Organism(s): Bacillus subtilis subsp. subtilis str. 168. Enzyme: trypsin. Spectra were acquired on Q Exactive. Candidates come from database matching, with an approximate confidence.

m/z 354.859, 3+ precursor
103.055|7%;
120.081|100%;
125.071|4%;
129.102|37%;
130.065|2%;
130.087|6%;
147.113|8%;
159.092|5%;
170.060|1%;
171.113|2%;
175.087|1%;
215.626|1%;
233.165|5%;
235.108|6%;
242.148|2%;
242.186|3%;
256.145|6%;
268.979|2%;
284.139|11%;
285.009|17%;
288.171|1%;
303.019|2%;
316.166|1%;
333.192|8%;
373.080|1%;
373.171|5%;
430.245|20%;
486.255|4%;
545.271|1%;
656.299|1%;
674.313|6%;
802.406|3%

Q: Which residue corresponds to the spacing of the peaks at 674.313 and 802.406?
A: The difference is 128.093, which corresponds to lysine (K), residue mass 128.095.

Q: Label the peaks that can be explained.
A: [(147.11, "y1 +K"), (333.19, "y2 +W"), (430.25, "y3 +P"), (215.63, "y3²⁺"), (545.27, "y4 +D"), (674.31, "y5 +E"), (802.41, "y6 +K"), (129.10, "y1-H2O"), (130.09, "y1-NH3"), (316.17, "y2-NH3"), (656.30, "y5-H2O"), (233.17, "a2"), (242.19, "internal LK"), (256.15, "internal PW-CO"), (284.14, "internal PW"), (373.17, "internal KED"), (486.26, "internal LKED"), (120.08, "immonium F"), (159.09, "immonium W")]

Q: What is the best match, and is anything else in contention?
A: FLKEDPWK (prob. 99%)

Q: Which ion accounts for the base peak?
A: The ion immonium F accounts for m/z 120.081: the immonium ion of phenylalanine.

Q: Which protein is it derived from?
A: Pyruvate carboxylase (pyc, Q9KWU4), residues 589 to 596.

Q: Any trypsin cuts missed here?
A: The count is 1, after K3.

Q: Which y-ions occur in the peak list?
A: y1, y2, y3, y4, y5 and y6.